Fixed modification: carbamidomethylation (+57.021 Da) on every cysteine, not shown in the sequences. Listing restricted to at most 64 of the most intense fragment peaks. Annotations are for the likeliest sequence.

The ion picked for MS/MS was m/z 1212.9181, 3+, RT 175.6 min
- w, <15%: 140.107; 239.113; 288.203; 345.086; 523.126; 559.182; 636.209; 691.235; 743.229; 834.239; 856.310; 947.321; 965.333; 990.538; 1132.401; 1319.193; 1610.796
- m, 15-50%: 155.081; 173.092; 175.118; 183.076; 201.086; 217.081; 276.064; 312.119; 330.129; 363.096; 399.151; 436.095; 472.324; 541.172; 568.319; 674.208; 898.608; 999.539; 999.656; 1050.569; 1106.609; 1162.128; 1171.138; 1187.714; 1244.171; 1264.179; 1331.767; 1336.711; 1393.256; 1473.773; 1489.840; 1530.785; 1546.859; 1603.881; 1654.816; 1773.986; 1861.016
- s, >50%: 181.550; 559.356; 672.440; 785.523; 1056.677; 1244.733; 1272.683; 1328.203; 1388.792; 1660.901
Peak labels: 173.092: a2; 175.118: y1; 183.076: b2-H2O; 201.086: b2; 217.081: internal-ES; 239.113: internal-TH; 276.064: internal-CD; 288.203: y2; 312.119: b3-H2O; 330.129: b3; 345.086: internal-SCD-H2O; 363.096: internal-SCD; 399.151: b4-H2O; 436.095: internal-CDC; 472.324: y3; 523.126: internal-SCDC; 559.182: b5-H2O; 559.356: y4; 672.440: y5; 674.208: b6-H2O; 785.523: y6; 834.239: b7-H2O; 898.608: y7; 947.321: b8-H2O; 965.333: b8; 990.538: y20-H2O^2+; 999.539: y20^2+; 999.656: y8; 1056.677: y9; 1106.609: y22^2+; 1132.401: b10-H2O; 1162.128: y23-NH3^2+; 1187.714: y10; 1244.171: y24^2+; 1244.733: y11; 1264.179: y25-NH3^2+; 1272.683: y25^2+; 1328.203: y26-NH3^2+; 1331.767: y12; 1336.711: y26^2+; 1388.792: y13; 1393.256: y27^2+; 1489.840: y14; 1530.785: y29^2+; 1546.859: y15; 1603.881: y16; 1610.796: y30^2+; 1660.901: y17; 1773.986: y18; 1861.016: y19
Shortlist:
  EAESCDCLQGFQLTHSLGGGTGSGMGTLLISK[+56.0262]IR - 0.45
  EAESCDCLQGFQLTHSLGGGTGSGMGTLLLSK[+56.0262]IR - 0.45
These differ only by I and L, which have the same mass.
Measured neutral mass: 3635.732 Da

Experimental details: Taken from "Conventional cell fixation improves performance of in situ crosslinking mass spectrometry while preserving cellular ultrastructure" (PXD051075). The study's record names Escherichia coli and Homo sapiens. Conditions of this sample: strain: A549; material: cells; treatment: 4% formaldehyde fixation; dose: 1 mM labeling reagent; time: 30 min labeling; medium: Ham's F-12K with 10% FBS. The digest was prepared with trypsin. Data were collected with HCD fragmentation on Orbitrap Eclipse.